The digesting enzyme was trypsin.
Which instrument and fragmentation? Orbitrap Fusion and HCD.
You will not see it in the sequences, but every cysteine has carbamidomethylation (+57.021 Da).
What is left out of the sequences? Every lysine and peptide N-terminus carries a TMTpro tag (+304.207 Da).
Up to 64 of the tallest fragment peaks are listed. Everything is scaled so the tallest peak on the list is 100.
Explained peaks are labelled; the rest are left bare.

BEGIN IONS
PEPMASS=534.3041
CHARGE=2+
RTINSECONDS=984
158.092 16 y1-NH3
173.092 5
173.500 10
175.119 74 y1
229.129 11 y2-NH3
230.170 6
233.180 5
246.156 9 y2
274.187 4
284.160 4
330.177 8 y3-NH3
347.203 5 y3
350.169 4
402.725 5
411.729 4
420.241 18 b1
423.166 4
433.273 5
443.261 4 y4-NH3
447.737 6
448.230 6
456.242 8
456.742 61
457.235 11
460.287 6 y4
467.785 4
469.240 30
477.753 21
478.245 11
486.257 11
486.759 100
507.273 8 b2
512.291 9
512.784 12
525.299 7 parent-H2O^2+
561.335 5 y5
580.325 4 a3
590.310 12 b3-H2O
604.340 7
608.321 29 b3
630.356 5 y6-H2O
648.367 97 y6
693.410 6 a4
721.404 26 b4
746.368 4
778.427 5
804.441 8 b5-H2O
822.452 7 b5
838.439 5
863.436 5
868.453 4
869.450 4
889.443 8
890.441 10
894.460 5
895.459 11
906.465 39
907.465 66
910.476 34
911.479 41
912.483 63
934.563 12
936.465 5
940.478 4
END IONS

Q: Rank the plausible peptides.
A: DSTLTAR
Probability correct: 99%